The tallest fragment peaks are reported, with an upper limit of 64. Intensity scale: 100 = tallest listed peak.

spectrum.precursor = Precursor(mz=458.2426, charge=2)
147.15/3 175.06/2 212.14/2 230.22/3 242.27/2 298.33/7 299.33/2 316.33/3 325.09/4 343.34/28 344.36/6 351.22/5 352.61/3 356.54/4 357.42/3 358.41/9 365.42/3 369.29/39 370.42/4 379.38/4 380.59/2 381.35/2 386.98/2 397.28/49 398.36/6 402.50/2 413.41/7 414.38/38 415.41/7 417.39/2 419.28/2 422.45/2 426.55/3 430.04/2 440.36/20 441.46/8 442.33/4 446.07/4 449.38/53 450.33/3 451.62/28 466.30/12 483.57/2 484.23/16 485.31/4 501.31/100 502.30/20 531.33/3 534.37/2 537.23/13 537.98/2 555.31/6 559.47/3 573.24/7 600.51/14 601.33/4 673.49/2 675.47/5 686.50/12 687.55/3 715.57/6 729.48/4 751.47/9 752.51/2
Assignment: EGEVSAPVK (confidence 99%)
Mods: none
Theoretical neutral mass: 914.4709 Da
Matched intensity: 53%
Observed mass: 914.471 Da
Residues whose order the peaks leave open: E1-G2, P7-V8
Labelled peaks:
501.31  y5
449.38  parent-H2O++
397.28  b4-H2O
414.38  y4
343.34  y3
484.23  b5-H2O
600.51  y6
751.47  b8-H2O
555.31  b6-H2O
398.36  b4-H2O isotope
485.31  b5-H2O isotope
601.33  y6 isotope
729.48  y7
147.15  y1
316.33  b3
752.51  b8-H2O isotope

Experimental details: Species in the dataset: Bathymodiolus thermophilus and Bathymodiolus azoricus. Recorded for this sample: material: gill tissue. Proteins were subjected to digestion with trypsin. Expect fragment mass errors of up to 0.5 m/z.